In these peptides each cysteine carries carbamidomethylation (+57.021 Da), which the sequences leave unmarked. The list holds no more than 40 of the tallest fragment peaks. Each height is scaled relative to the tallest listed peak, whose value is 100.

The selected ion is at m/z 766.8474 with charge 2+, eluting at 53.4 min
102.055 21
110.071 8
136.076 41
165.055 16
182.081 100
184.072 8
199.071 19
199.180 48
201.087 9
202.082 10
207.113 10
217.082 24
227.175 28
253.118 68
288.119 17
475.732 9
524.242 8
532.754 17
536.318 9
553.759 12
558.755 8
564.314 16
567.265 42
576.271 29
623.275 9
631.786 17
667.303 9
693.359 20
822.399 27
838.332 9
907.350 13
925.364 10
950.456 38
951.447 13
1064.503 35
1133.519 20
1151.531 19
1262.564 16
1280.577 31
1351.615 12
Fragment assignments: 182.081 [y(1)]; 253.118 [y(2)]; 227.175 [b(2)]; 564.314 [b(5)]; 693.359 [b(6)]; 822.399 [b(7)]; 950.456 [b(8)]; 475.732 [b(8)(2+)]; 1064.503 [b(9)]; 532.754 [b(9)(2+)]; 1151.531 [b(10)]; 576.271 [b(10)(2+)]; 1280.577 [b(11)]; 1351.615 [b(12)]; 524.242 [b(9)-17(2+)]; 1133.519 [b(10)-18]; 567.265 [b(10)-18(2+)]; 1262.564 [b(11)-18]; 631.786 [b(11)-18(2+)]; 667.303 [b(12)-18(2+)]; 199.180 [a(2)]; 536.318 [a(5)]; 184.072 [int. NS-18]; 199.071 [int. SE-18]; 201.087 [int. EA]; 202.082 [int. NS]; 217.082 [int. SE]; 288.119 [int. SEA]; 102.055 [immonium E]; 110.071 [immonium H]; 136.076 [immonium Y]
Peptide: LLEAHEEQNSEAY
Match confidence: high
Lower-ranked matches: none
Mass error: +0.8 ppm
Intensity explained: 89%
Protein's organism: Homo sapiens
Observed mass: 1531.680 Da

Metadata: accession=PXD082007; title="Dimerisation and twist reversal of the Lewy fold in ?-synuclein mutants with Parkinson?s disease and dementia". The biological source of the sample is Homo sapiens. Sample details: material: brain; extract: sarkosyl-insoluble fraction; method: label-free LC-MS/MS, Q Exactive Plus. Digestion protease: trypsin. Fragmentation = HCD.